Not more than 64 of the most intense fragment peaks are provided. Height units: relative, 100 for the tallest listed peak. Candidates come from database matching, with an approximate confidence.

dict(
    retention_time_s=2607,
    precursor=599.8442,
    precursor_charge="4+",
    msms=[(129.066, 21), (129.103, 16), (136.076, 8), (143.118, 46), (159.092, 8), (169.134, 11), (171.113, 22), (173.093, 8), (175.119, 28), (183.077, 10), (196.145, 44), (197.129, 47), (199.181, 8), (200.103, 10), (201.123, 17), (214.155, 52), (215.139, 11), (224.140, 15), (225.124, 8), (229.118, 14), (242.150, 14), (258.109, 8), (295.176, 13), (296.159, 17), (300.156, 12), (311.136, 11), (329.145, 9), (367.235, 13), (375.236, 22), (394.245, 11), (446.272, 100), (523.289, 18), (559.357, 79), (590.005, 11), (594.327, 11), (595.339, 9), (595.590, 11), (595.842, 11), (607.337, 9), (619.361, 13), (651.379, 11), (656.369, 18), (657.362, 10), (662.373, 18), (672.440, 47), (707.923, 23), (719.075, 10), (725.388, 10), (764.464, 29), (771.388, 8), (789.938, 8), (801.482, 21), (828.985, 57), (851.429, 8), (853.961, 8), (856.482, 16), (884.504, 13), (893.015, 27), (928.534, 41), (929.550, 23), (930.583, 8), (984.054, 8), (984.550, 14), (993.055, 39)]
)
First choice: QIAVEAQEILRTDKELIATVR (confidence 99%)
Modified residues: none
Theoretical neutral mass: 2395.3435 Da
Error: +1.8 ppm
Share of listed intensity explained: 76%
Bonds covered: 14 of 20
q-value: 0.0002
Organism: Homo sapiens
Order not fixed by the main ion series: Q1-I2, A3-V4, R11-K14, T19-V20
Ion assignments: 175.119 -> y1 | 375.236 -> y3 | 446.272 -> y4 | 559.357 -> y5 | 672.440 -> y6 | 801.482 -> y7 | 651.379 -> y11++ | 707.923 -> y12++ | 764.464 -> y13++ | 828.985 -> y14++ | 893.015 -> y15++ | 928.534 -> y16++ | 619.361 -> y16+++ | 993.055 -> y17++ | 662.373 -> y17+++ | 719.075 -> y19+++ | 242.150 -> b2 | 884.504 -> y15-NH3++ | 984.054 -> y17-H2O++ | 984.550 -> y17-NH3++ | 224.140 -> b2-H2O | 225.124 -> b2-NH3 | 295.176 -> b3-H2O | 296.159 -> b3-NH3 | 394.245 -> b4-H2O | 523.289 -> b5-H2O | 594.327 -> b6-H2O | 851.429 -> b8-H2O | 725.388 -> b13-H2O++ | 853.961 -> b15-H2O++ | 214.155 -> a2 | 595.339 -> prec-H2O++++ | 595.590 -> prec-NH3++++ | 143.118 -> AV-CO internal | 171.113 -> AV internal | 173.093 -> AT internal | 200.103 -> AQ internal | 201.123 -> TV internal | 229.118 -> VE internal | 258.109 -> QE internal | 300.156 -> AVE internal | 311.136 -> EAQ-H2O internal | 329.145 -> EAQ internal | 595.842 -> prec-NH3++++ M+1

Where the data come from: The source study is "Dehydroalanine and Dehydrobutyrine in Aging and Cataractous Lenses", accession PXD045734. Sample origin: Homo sapiens. The sample: material: lens fiber cells; extract: urea-insoluble fraction. The proteins underwent trypsin digestion. Instrument: Q Exactive; fragmentation: HCD.